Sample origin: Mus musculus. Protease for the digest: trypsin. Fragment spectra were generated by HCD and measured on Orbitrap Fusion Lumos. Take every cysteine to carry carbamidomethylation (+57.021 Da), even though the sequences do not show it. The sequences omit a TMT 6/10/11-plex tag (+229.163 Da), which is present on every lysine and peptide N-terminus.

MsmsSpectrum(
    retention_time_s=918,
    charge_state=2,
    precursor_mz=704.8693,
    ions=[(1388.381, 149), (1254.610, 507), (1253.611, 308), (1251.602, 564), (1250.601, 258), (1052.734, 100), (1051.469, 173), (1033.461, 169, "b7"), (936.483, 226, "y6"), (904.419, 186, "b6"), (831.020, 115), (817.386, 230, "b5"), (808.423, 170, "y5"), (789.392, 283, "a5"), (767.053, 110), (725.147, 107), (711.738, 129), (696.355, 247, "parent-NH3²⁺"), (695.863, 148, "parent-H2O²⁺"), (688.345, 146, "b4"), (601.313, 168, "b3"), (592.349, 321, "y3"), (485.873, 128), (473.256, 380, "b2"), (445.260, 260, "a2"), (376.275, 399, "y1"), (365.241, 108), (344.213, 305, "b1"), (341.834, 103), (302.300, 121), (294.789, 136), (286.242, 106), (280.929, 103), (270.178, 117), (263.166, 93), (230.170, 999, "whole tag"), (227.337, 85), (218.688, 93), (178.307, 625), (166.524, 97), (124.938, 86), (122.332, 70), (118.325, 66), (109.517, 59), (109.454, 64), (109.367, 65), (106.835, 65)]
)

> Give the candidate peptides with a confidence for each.
NEQSESEK
Probability correct: 0.99